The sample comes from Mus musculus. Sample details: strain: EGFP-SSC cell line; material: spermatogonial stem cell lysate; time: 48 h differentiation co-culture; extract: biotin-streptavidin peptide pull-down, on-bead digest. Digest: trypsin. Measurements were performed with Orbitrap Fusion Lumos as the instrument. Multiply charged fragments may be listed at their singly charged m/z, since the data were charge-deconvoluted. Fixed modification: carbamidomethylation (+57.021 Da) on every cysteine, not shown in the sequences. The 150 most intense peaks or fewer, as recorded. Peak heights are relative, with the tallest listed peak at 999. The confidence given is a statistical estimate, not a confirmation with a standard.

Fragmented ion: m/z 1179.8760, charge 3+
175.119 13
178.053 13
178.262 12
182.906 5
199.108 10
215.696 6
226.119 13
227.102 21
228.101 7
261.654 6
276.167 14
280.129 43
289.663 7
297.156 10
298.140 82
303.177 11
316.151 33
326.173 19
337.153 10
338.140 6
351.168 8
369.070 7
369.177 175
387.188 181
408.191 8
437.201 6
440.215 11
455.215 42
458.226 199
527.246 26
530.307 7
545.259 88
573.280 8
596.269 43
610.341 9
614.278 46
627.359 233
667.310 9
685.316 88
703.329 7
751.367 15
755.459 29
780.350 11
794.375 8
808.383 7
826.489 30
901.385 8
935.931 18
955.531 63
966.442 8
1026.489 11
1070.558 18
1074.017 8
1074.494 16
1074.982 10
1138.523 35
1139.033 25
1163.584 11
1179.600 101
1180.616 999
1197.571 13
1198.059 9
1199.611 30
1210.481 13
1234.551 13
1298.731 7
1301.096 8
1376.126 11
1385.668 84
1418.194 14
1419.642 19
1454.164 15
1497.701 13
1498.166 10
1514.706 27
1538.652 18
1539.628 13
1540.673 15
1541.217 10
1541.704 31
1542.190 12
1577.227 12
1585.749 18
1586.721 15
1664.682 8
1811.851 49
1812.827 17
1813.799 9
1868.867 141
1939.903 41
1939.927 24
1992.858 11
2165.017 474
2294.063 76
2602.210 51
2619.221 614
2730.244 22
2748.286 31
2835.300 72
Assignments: 175.12 [y1 +R]; 303.18 [y2 +Q]; 530.31 [y5 +AGV]; 627.36 [y6 +P]; 755.46 [y7 +K]; 826.49 [y8 +A]; 955.53 [y9 +E]; 1070.56 [y10 +D]; 1199.61 [y11 +E]; 1385.67 [y13 +GE]; 1514.71 [y14 +E]; 1585.75 [y15 +A]; 1811.85 [y17 +PE]; 1868.87 [y18 +G]; 1939.90 [y19 +A]; 2165.02 [y21 +PQ]; 2294.06 [y22 +E]; 2619.22 [y25 +PEV]; 2748.29 [y26 +E]; 2835.30 [y27 +S]; 316.15 [b3 +(ac)-ATT]; 387.19 [b4 +A]; 458.23 [b5 +A]; 545.26 [b6 +S]; 703.33 [b8 +SA]; 1074.02 [y21-H2O++]; 1074.49 [y21-NH3++]; 1138.52 [y22-H2O++]; 2602.21 [y25-NH3]; 2730.24 [y26-H2O]; 298.14 [b3-H2O]; 369.18 [b4-H2O]; 440.22 [b5-H2O]; 527.25 [b6-H2O]; 614.28 [b7-H2O]; 685.32 [b8-H2O]; 901.39 [b10-H2O]; 199.11 [int(EP-CO)]; 226.12 [int(PQ)]; 227.10 [int(EP)]; 297.16 [int(PQA)]; 326.17 [int(PEV)]; 455.22 [int(EPEV)]; 1139.03 [y22-H2O++ M+1]
Putative peptide: (ac)-ATTAASSASEPEVEPQAGPEAEGEEDEAKPAGVQR (very strong)
Mods: acetylation on the N-terminus; Molecular formula: C145H229N41O62; Precursor mass error: +1.0 ppm; Intensity explained: 65%; Cleavages seen: 24 of 34